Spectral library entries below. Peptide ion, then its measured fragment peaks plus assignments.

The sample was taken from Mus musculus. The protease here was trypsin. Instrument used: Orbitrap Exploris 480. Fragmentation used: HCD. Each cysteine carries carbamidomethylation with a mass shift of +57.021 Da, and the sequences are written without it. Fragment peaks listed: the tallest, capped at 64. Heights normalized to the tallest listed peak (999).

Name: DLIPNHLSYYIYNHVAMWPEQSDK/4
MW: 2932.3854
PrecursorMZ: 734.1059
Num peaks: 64
110.071 302 immonium H
120.081 69
129.103 65 y1-H2O
136.075 166 immonium Y
159.092 259 immonium W
201.124 999 a2
201.147 50
229.119 681 b2
262.141 45 y2
342.202 63 b3
349.163 130 internal PNH
352.166 117 y6^2
462.245 81 internal IPNH
477.232 73 y4
596.279 50
664.819 53
687.837 48
694.327 48
701.831 123
703.326 533 y6
738.362 49 b12-NH3^2
751.367 91
758.374 70
778.362 47
786.888 99
794.379 74 y19^3
794.706 121
802.865 52 y13^2
832.726 56
836.059 90
836.381 57
843.427 53
843.923 79
852.399 46
852.903 70
853.396 81
859.076 116
859.727 116
864.745 239 y21^3
872.428 46 b14^2
875.412 46
889.401 148 y7
890.419 83
897.418 50
902.437 108 y22^3
936.995 60
937.471 55
937.987 46
941.440 78
957.489 70 b16^2
988.488 80
1002.483 48
1020.435 105 y8
1022.463 55 y16^2
1023.487 69
1065.987 132 y17^2
1067.502 53
1091.482 363 y9
1122.534 67 y18^2
1190.557 121 y10
1191.559 163 y10 iso1
1192.538 58
1265.607 61
3019.049 60
Reliability: 99%

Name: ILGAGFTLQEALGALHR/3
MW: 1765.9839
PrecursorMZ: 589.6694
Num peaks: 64
110.071 582 immonium H
120.081 640 immonium F
129.102 192
130.086 150
131.118 105
136.076 691
145.097 794
147.113 211
157.134 88
159.092 151
173.092 258
175.119 241 y1
199.181 999 a2
201.124 105
216.098 106
217.082 86
227.175 421 b2
242.149 122 internal LQ
267.116 82
274.122 126
284.197 143 b3
305.161 100
312.180 143 y2
417.221 99
425.262 124 y3
474.242 789
496.297 102 y4
529.273 127
538.260 97
539.246 160
553.320 580 y5
556.269 177
604.846 125 y11^2
605.277 523
652.336 85
666.406 328 y6
667.367 170
669.359 228
670.377 140
685.365 204
706.423 96
706.888 131 y13^2
707.398 152
737.441 424 y7
742.403 92 y14^2
755.319 96
761.908 83 y15-H2O^2
762.413 126 y15-H2O^2 iso1
768.343 459
770.916 603 y15^2
783.487 161
798.448 108
805.503 135
827.454 190 y16^2
853.509 116
866.484 526 y8
897.382 137
904.556 131
966.591 86
971.054 98
984.424 271
994.544 525 y9
1107.625 281 y10
1208.678 235 y11
Reliability: 99%

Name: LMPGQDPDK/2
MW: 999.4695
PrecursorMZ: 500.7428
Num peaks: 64
110.071 67
120.081 46
127.087 153
129.102 667 y1-H2O
130.087 36 y1-NH3
136.076 39
147.113 118 y1
155.081 112
169.134 614
175.119 215
197.130 38
201.125 31
213.087 63
217.137 608 a2
222.124 130
240.134 702
243.136 31
245.132 93 b2
270.109 149
283.142 49 internal PGQ
288.203 273
323.174 36
325.223 62
335.208 179
351.168 90
353.219 290
355.201 41
359.193 327 y3
369.180 31
378.680 840 y7^2
398.167 348 internal PGQD
402.237 47
417.247 124
451.758 278
454.268 33
459.259 70
472.728 88
474.224 38 y4
482.264 94
491.274 112
518.294 507
534.255 33
602.279 38 y5
605.288 52
610.246 88 internal PGQDPD
619.288 199
628.269 33
629.328 136
647.336 843
649.350 47
659.300 165 y6
660.312 50
676.335 31
718.432 48
724.410 38
732.371 112
733.357 46
738.356 33
742.415 34
756.353 999 y7
760.420 639
805.455 121
847.398 194
902.523 49
Reliability: 99%